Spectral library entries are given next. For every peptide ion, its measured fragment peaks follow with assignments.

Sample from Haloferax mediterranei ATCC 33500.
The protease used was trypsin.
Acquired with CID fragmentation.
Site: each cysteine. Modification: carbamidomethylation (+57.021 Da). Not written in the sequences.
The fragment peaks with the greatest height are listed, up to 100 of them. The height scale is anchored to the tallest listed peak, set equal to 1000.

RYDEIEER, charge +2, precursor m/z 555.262
[102.054,499] [imm E]
[139.095,761]
[158.093,183] [y1-NH3]
[158.106,59]
[175.119,300] [y1]
[183.151,637]
[212.037,290]
[215.136,418]
[216.126,474]
[262.148,546]
[262.182,72]
[269.783,48]
[275.151,669]
[276.141,88]
[286.140,113]
[288.202,714]
[292.127,375]
[304.155,392]
[304.875,129]
[337.192,328]
[347.383,74]
[416.252,60]
[418.171,586] [b3-NH3]
[432.119,119]
[435.193,593] [b3]
[444.616,266]
[474.137,166]
[488.187,129]
[491.695,286]
[491.721,66]
[504.257,127]
[508.219,467]
[509.605,63]
[510.085,165]
[515.341,1000]
[515.428,63]
[515.459,43]
[518.202,544]
[519.212,645]
[520.147,545]
[521.709,517]
[522.678,76]
[531.708,497]
[531.776,48]
[532.193,759]
[533.203,524]
[534.564,820]
[534.672,59]
[536.119,51]
[546.224,309] [b4-H2O]
[546.741,574]
[546.780,109]
[547.258,561]
[553.099,112]
[553.252,212]
[553.310,55]
[557.218,106]
[560.436,111]
[560.706,74]
[561.189,123]
[564.234,111] [b4]
[566.225,116]
[610.072,94]
[636.549,325]
[636.603,52]
[647.176,102]
[650.337,238]
[676.347,94]
[677.325,511] [b5]
[712.330,176]
[778.802,141]
[789.330,106] [b6-NH3]
[789.755,60]
[806.366,289] [b6]
[806.420,189]
[806.645,226]
[807.363,349]
[907.423,67]
[917.385,166] [b7-H2O]
[935.408,242] [b7]
[936.358,310]
[1050.453,162]
[1051.474,90]
Match probability: 0.95

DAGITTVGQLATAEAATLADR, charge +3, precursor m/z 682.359
[56.049,190]
[72.079,265] [imm V]
[74.059,142] [imm T]
[86.096,1000] [imm L/I]
[102.054,545] [imm E]
[110.069,202]
[159.077,406] [a2]
[168.140,173]
[171.071,156]
[171.112,133]
[174.132,139]
[175.120,346] [y1]
[183.079,176]
[187.071,184] [b2]
[188.078,178]
[195.146,211]
[200.101,842]
[201.100,135]
[203.099,222]
[215.140,300]
[217.141,261]
[244.094,474] [b3]
[302.131,151]
[329.146,602]
[329.181,712] [a4]
[330.176,305]
[333.152,190]
[342.196,301]
[352.158,159]
[355.157,286]
[357.173,484] [b4]
[359.187,241]
[361.181,267] [y3]
[382.133,126]
[386.199,125]
[397.042,280]
[419.725,169]
[427.225,242]
[429.267,314]
[438.233,163]
[439.100,130]
[442.228,522]
[458.227,470] [b5]
[467.255,234]
[468.252,139]
[469.283,140]
[479.260,217]
[486.252,134]
[511.746,258]
[525.299,143]
[527.246,148]
[544.867,185]
[546.609,132]
[556.269,181]
[558.262,126]
[573.315,182]
[575.312,300] [y5]
[582.329,194]
[591.293,176]
[598.263,193]
[599.784,303]
[600.333,174]
[616.262,179]
[624.270,168]
[626.263,149]
[636.837,231]
[639.335,181]
[642.442,251]
[646.353,591] [y6]
[658.347,143] [b7]
[660.775,304]
[661.434,135]
[662.653,135]
[666.988,254]
[672.354,316]
[672.856,321]
[677.347,269]
[709.890,141]
[711.353,182]
[715.349,152] [b8]
[717.388,313] [y7]
[724.388,122]
[745.894,211]
[754.407,139]
[755.399,186]
[774.394,646]
[802.913,910]
[819.881,216]
[823.446,124]
[835.932,197] [y17-H2O++]
[843.423,216] [b9]
[844.932,151] [y17++]
[845.417,133]
[846.427,553] [y8]
[859.450,145]
[897.421,121]
[914.965,204]
[918.463,267]
[956.482,200]
[1018.518,137] [y10]
Match probability: 0.99

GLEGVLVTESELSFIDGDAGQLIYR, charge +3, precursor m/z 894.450
[72.080,325] [imm V]
[77.036,56]
[86.095,1000] [imm L/I]
[100.111,84]
[110.069,59]
[120.081,324] [imm F]
[136.073,60] [imm Y]
[159.076,145]
[171.112,100] [b2]
[176.119,86]
[216.102,64]
[226.110,78]
[233.164,63]
[240.118,82]
[243.190,72]
[272.146,57]
[275.169,54]
[282.669,95]
[300.158,60] [b3]
[338.183,377] [y2]
[369.180,59]
[376.188,81] [int FID]
[399.218,90]
[404.211,92]
[427.192,62]
[428.242,245]
[438.224,67] [b5-H2O]
[447.165,124]
[451.263,233] [y3]
[456.248,160] [b5]
[470.185,60]
[541.324,55]
[546.248,78]
[554.270,54] [y10++]
[555.312,52]
[564.348,74] [y4]
[600.330,93]
[628.226,67]
[629.271,77]
[634.834,73]
[641.323,58]
[648.292,66]
[650.387,77] [b7-H2O]
[651.394,87]
[668.391,84] [b7]
[692.402,106] [y5]
[702.886,65]
[724.901,59]
[738.810,57]
[749.421,312] [y6]
[750.439,59]
[756.412,53]
[765.282,54]
[775.383,75]
[779.351,98]
[792.723,90]
[794.813,62]
[795.363,98]
[803.541,67]
[808.300,88]
[813.310,88]
[818.152,66]
[820.463,78] [y7]
[834.613,100]
[840.367,57]
[840.790,66]
[848.953,106]
[856.380,59]
[863.112,65]
[870.003,51]
[888.543,61]
[905.386,92]
[909.501,60]
[914.657,55]
[943.765,66]
[953.389,69]
[953.497,101]
[956.450,99]
[959.428,73]
[992.512,134] [y9]
[1007.493,76] [y18++]
[1017.835,62]
[1024.718,64]
[1028.816,55]
[1037.980,66]
[1039.400,73]
[1089.531,60] [y10-H2O]
[1091.973,92]
[1107.540,393] [y10]
[1191.607,57] [y22++]
[1207.783,66]
[1220.614,119] [y11]
[1251.534,82]
[1296.650,51] [b13-H2O]
[1347.991,55]
[1367.683,69] [y12]
[1377.695,61]
[1411.626,51]
[1454.754,86] [y13]
[1696.826,56] [y15]
Match probability: 0.90

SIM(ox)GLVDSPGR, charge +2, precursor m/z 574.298
[56.051,380]
[70.063,89] [imm P]
[72.080,840] [imm V]
[86.060,146]
[87.062,149]
[87.079,162]
[113.069,195]
[118.086,172]
[129.103,102]
[130.048,139]
[131.083,224]
[141.066,298]
[154.066,112]
[156.042,163]
[159.076,365]
[166.058,106]
[168.138,79]
[170.094,76]
[173.128,648] [a2]
[175.120,377] [y1]
[177.725,65]
[198.088,312]
[201.123,609] [b2]
[202.104,76]
[209.031,238]
[212.017,106]
[218.147,134]
[219.109,141]
[226.158,72]
[258.122,99]
[272.124,219]
[280.168,137]
[284.163,102]
[285.117,88]
[286.141,93]
[288.125,76]
[290.117,155]
[290.149,107]
[300.150,68]
[313.115,305]
[323.133,186]
[324.127,74]
[328.187,95] [int LVD]
[330.148,75] [b3-H2O]
[331.123,402]
[333.237,66]
[348.156,137] [b3]
[373.168,82]
[387.139,104]
[387.188,75]
[402.200,261]
[405.170,71] [b4]
[412.180,81]
[416.231,424] [y4]
[430.190,308]
[459.222,73]
[461.160,100]
[474.233,105] [y9++]
[474.746,99]
[501.257,72]
[514.242,123]
[518.257,71] [b5]
[519.270,67]
[525.291,73]
[531.251,321] [y5]
[541.669,79]
[542.789,169]
[545.327,161]
[546.314,205]
[546.357,66]
[554.875,131]
[556.049,130]
[563.686,75]
[565.300,355]
[568.613,67]
[589.321,64]
[599.320,114] [b6-H2O]
[602.279,74]
[616.370,199]
[617.322,101] [b6]
[618.359,101]
[630.316,349] [y6]
[631.316,493]
[668.348,81]
[670.251,163]
[682.381,69]
[717.409,1000]
[742.885,168]
[743.397,71] [y7]
[757.497,105]
[800.419,581] [y8]
[816.483,225]
[821.368,76]
[881.486,172]
[883.473,136]
[920.434,114]
[947.464,189] [y9]
[988.530,237]
[989.140,69]
[1001.490,99]
Match probability: 0.90

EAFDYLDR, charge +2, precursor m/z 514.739
[60.043,81]
[70.064,94]
[72.080,562]
[86.096,266] [imm L/I]
[92.012,52]
[102.055,82] [a1]
[115.089,95]
[117.101,74]
[120.080,1000] [imm F]
[121.075,109]
[123.117,74]
[136.075,323] [imm Y]
[140.068,65]
[147.073,76]
[155.081,49]
[159.072,53]
[170.133,73]
[173.090,293] [a2]
[175.118,126] [y1]
[176.117,102]
[183.075,110] [b2-H2O]
[185.128,86]
[191.119,73]
[201.086,361] [b2]
[210.026,105]
[211.109,98]
[215.140,65]
[235.110,78]
[244.090,80]
[247.141,48]
[249.156,209]
[253.116,79]
[262.115,82]
[263.104,238] [int FD]
[266.124,78]
[279.097,80] [int DY]
[284.111,69]
[290.145,523] [y2]
[302.146,193]
[320.134,56]
[330.143,140] [b3-H2O]
[334.138,48] [int AFD]
[348.154,56] [b3]
[361.155,66]
[364.146,59]
[369.214,76]
[376.115,61]
[376.459,78]
[385.209,59]
[386.197,56]
[399.163,155]
[400.172,66]
[403.230,378] [y3]
[406.197,57]
[409.640,62]
[414.699,126] [y6++]
[415.194,47]
[417.184,73]
[432.255,75]
[441.890,63]
[445.164,314]
[453.329,100]
[464.476,92]
[473.162,61]
[475.215,92]
[485.277,53]
[503.759,188]
[509.906,72]
[531.258,82]
[539.270,147]
[553.263,77]
[562.242,63]
[563.207,49]
[566.291,580] [y4]
[568.150,84]
[576.269,54]
[588.308,50]
[608.236,194] [b5-H2O]
[609.250,55]
[641.318,88]
[649.813,56]
[657.838,159]
[663.292,106]
[666.356,63]
[667.732,71]
[668.808,69]
[675.304,48]
[676.317,145]
[677.076,48]
[678.937,66]
[681.318,495] [y5]
[693.815,130]
[704.323,121]
[705.855,76]
[714.378,50]
[789.862,69]
[810.378,64] [y6-H2O]
[828.387,257] [y6]
[829.403,177]
[899.423,60] [y7]
Match probability: 0.99

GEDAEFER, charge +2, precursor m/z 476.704
[55.053,39]
[70.064,20]
[72.216,19]
[84.043,16] [imm E-H2O]
[88.037,61]
[96.043,40]
[102.992,57]
[104.050,83]
[119.082,83]
[123.117,146]
[134.991,74]
[138.823,12]
[140.066,122]
[140.660,30]
[141.064,692]
[141.126,18]
[142.048,110]
[147.073,110]
[158.175,16]
[159.076,1000] [a2]
[159.138,27]
[159.302,29]
[175.116,433] [y1]
[175.184,14]
[187.072,638] [b2]
[187.107,116]
[187.263,12]
[187.732,16]
[202.105,98]
[204.095,35]
[210.024,16]
[231.106,27]
[235.174,28]
[237.122,35]
[244.090,64]
[249.119,134]
[260.119,56]
[261.154,79]
[284.680,21]
[284.883,16]
[285.078,12]
[285.398,13]
[302.099,165] [b3]
[303.411,14]
[304.156,54] [y2]
[327.123,39]
[345.132,108]
[368.107,67]
[371.678,158]
[373.134,157] [b4]
[383.670,54] [y6++]
[396.122,37]
[401.186,28]
[405.306,15]
[411.124,86]
[412.782,42]
[425.762,29]
[427.144,120]
[427.205,12]
[430.670,141]
[430.789,32]
[431.163,53]
[435.795,19]
[439.713,37]
[451.224,258] [y3]
[451.873,13]
[458.695,74]
[459.187,74]
[467.696,233] [precursor-H2O++]
[468.136,106]
[468.220,12]
[478.317,29]
[502.177,39] [b5]
[503.243,107]
[505.314,99]
[505.661,13]
[510.888,16]
[562.265,93] [y4-H2O]
[580.272,433] [y4]
[580.395,25]
[580.513,23]
[581.939,16]
[606.255,28]
[613.892,30]
[621.224,20]
[651.307,358] [y5]
[651.641,41]
[652.852,22]
[657.945,29]
[684.339,22]
[749.298,39] [y6-NH3]
[764.310,18]
[766.337,413] [y6]
[766.810,31]
[767.446,23]
[767.752,17]
[769.313,17]
[777.309,31]
[808.497,34]
[862.388,59]
Match probability: 0.99